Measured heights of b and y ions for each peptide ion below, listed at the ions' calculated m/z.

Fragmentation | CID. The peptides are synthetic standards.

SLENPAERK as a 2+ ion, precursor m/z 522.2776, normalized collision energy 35
(201.1234 : 2700) "b2+"
(252.1505 : 200) "y4++"
(300.6768 : 700) "y5++"
(303.2139 : 2100) "y2+"
(330.1660 : 1200) "b3+"
(357.6983 : 3301) "y6++"
(422.2196 : 4299) "y7++"
(432.2565 : 800) "y3+"
(444.2089 : 1400) "b4+"
(449.2249 : 700) "b8++"
(478.7616 : 1500) "y8++"
(503.2936 : 1899) "y4+"
(541.2617 : 100) "b5+"
(600.3464 : 10000) "y5+"
(612.2988 : 200) "b6+"
(714.3893 : 6201) "y6+"
(741.3414 : 600) "b7+"
(843.4319 : 3401) "y7+"
(897.4424 : 1500) "b8+"

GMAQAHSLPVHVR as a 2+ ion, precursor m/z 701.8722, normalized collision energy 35
(260.1064 : 200) "b3+"
(274.1874 : 300) "y2+"
(388.1649 : 200) "b4+"
(411.2463 : 1000) "y3+"
(459.2020 : 500) "b5+"
(472.7749 : 1100) "y8++"
(508.2934 : 500) "y9++"
(510.3147 : 300) "y4+"
(565.2822 : 200) "b11++"
(572.3227 : 500) "y10++"
(596.2609 : 2600) "b6+"
(607.3674 : 10000) "y5+"
(614.8164 : 300) "b12++"
(673.3615 : 300) "y12++"
(683.2930 : 2100) "b7+"
(720.4515 : 2600) "y6+"
(796.3770 : 3301) "b8+"
(807.4835 : 5298) "y7+"
(893.4298 : 200) "b9+"
(944.5425 : 4900) "y8+"
(992.4982 : 600) "b10+"
(1015.5796 : 1700) "y9+"
(1129.5571 : 300) "b11+"
(1143.6382 : 100) "y10+"
(1228.6255 : 800) "b12+"

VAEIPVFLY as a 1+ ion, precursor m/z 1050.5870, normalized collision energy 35
(413.2395 : 300) "b4+"
(442.2336 : 300) "y3+"
(510.2922 : 200) "b5+"
(609.3607 : 1100) "b6+"
(638.3548 : 10000) "y5+"
(751.4389 : 1000) "y6+"
(756.4291 : 8799) "b7+"
(869.5131 : 7100) "b8+"
(880.4815 : 200) "y7+"

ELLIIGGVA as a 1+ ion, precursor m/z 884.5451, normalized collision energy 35
(356.2180 : 200) "b3+"
(416.2504 : 700) "y5+"
(469.3021 : 700) "b4+"
(529.3344 : 200) "y6+"
(582.3861 : 1100) "b5+"
(639.4076 : 500) "b6+"
(642.4185 : 200) "y7+"
(696.4291 : 1300) "b7+"
(795.4974 : 10000) "b8+"

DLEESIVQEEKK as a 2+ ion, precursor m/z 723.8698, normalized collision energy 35
(229.1183 : 1100) "b2+"
(275.2078 : 1899) "y2+"
(358.1609 : 1400) "b3+"
(380.7136 : 200) "y6++"
(404.2504 : 900) "y3+"
(437.2556 : 200) "y7++"
(480.7717 : 700) "y8++"
(487.2035 : 1400) "b4+"
(533.2930 : 2400) "y4+"
(545.2930 : 2000) "y9++"
(574.2355 : 1200) "b5+"
(609.8143 : 5400) "y10++"
(650.8170 : 600) "b11++"
(661.3515 : 5098) "y5+"
(666.3563 : 8198) "y11++"
(687.3196 : 1100) "b6+"
(760.4199 : 10000) "y6+"
(786.3880 : 1300) "b7+"
(873.5040 : 4099) "y7+"
(914.4465 : 400) "b8+"
(960.5360 : 8599) "y8+"
(1043.4891 : 800) "b9+"
(1089.5786 : 4500) "y9+"
(1172.5317 : 900) "b10+"
(1218.6212 : 2100) "y10+"
(1300.6267 : 200) "b11+"

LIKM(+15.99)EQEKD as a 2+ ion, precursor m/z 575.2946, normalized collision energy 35
(227.1754 : 1555) "b2+"
(262.1397 : 1111) "y2+"
(355.2704 : 222) "b3+"
(391.1823 : 667) "y3+"
(462.2106 : 10000) "y7++"
(502.3058 : 1555) "b4+"
(508.7759 : 6890) "b8++"
(519.2409 : 4443) "y4+"
(631.3484 : 889) "b5+"
(648.2835 : 1333) "y5+"
(759.4069 : 1555) "b6+"
(795.3189 : 3777) "y6+"
(888.4495 : 3555) "b7+"
(923.4139 : 6445) "y7+"

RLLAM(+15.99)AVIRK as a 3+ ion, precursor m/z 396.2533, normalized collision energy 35
(147.1128 : 500) "y1+"
(208.6526 : 300) "y3++"
(227.6604 : 200) "b4++"
(258.1868 : 2000) "y4++"
(270.1924 : 600) "b2+"
(293.7054 : 1700) "y5++"
(301.1782 : 5098) "b5++"
(303.2139 : 1100) "y2+"
(336.6967 : 1700) "b6++"
(367.2231 : 2100) "y6++"
(383.2765 : 1700) "b3+"
(386.2309 : 700) "b7++"
(402.7416 : 300) "y7++"
(416.2980 : 10000) "y3+"
(454.3136 : 8398) "b4+"
(459.2837 : 300) "y8++"
(515.3664 : 5000) "y4+"
(520.8235 : 2100) "b9++"
(586.4035 : 5400) "y5+"
(601.3490 : 2700) "b5+"
(672.3862 : 3501) "b6+"
(733.4389 : 200) "y6+"
(771.4545 : 200) "b7+"